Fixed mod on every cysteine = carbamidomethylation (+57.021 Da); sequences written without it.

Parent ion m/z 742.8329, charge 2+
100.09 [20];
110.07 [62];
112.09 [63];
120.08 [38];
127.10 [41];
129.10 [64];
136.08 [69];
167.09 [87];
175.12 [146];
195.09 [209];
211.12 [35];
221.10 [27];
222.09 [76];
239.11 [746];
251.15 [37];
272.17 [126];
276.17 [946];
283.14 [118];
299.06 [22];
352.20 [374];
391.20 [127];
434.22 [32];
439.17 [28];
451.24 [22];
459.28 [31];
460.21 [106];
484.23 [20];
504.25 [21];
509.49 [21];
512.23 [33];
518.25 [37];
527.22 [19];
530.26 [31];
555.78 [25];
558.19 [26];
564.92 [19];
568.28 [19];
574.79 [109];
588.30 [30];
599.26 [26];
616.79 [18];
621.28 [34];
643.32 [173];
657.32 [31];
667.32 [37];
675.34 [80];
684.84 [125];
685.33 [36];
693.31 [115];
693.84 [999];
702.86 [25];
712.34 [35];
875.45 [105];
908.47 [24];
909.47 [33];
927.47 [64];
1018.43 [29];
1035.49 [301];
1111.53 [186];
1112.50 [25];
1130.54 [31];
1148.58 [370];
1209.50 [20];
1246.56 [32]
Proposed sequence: THLCSLSKS(ph)DTR
Match probability: 99%
Other possibilities: n/a
Mods: phosphorylation on S9; Elemental formula: C56H98N19O24PS; Theoretical neutral mass: 1483.6490 Da; Share of listed intensity explained: 75%; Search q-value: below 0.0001; Protein match: Lck-interacting transmembrane adapter 1 (LIME1, Q9H400); Position in protein: 66-77; Taxon: Homo sapiens
Ions assigned: 110.07 [imm(H)] | 112.09 [imm(R-17)] | 175.12 [y1] | 211.12 [a2] | 221.10 [b2-18] | 239.11 [b2] | 251.15 [HL internal] | 276.17 [y2] | 352.20 [b3] | 391.20 [y3] | 460.21 [y4-98] | 484.23 [a4] | 512.23 [b4] | 518.25 [y9-98^2+] | 558.19 [y4] | 574.79 [y10-98^2+] | 599.26 [b5] | 643.32 [y11-98^2+] | 675.34 [y6-98] | 693.84 [precursor-98^2+] | 712.34 [b6] | 875.45 [y8-98] | 909.47 [b8-18] | 927.47 [b8] | 1035.49 [y9-98] | 1111.53 [b10-98] | 1148.58 [y10-98] | 1209.50 [b10]

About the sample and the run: Taxonomy: Homo sapiens. Sample conditions: health: multiple myeloma; strain: MM.1S; extract: phosphopeptide enrichment (Fe3+-IMAC). Cleavage enzyme: trypsin. Tandem mass spectra were obtained on Q Exactive Plus by means of HCD fragmentation.